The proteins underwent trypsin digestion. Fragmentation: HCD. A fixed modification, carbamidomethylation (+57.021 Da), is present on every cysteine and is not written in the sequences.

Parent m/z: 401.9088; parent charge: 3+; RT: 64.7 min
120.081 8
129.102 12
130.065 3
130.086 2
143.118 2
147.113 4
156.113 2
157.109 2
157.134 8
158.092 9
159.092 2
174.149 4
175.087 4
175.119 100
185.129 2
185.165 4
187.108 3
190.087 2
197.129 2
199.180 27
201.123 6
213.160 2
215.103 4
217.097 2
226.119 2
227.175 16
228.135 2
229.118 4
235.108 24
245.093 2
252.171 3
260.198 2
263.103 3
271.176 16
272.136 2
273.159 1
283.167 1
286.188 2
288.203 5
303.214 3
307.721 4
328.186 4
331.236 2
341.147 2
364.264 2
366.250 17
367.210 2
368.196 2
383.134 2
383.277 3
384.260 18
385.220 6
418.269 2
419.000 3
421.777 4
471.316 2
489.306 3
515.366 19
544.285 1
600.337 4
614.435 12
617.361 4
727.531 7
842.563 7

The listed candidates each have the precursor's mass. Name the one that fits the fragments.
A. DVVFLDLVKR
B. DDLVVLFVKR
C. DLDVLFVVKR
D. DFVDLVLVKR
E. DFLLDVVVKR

Option D. b and y ions matched to peaks: 4 for A, 2 for B, 3 for C, 9 for D and 4 for E.

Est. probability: 99%
Peaks accounted for: 175.12 is y1+, 235.11 is a2+, 515.37 is y4+, 614.44 is y5+, 158.09 is y1-NH3+, 120.08 is immonium F, 201.12 is DL-CO internal, 215.10 is VD internal, 229.12 is DL internal, 328.19 is VDL internal, 185.17 is LV-CO internal, 421.78 is y7++, 307.72 is y5++, 303.21 is y2+, 263.10 is b2+, 187.11 is VD-CO internal, 364.26 is y6++, 157.11 is y1-H2O+, 286.19 is y2-NH3+, 245.09 is b2-H2O+, 471.32 is y8++, 213.16 is LV internal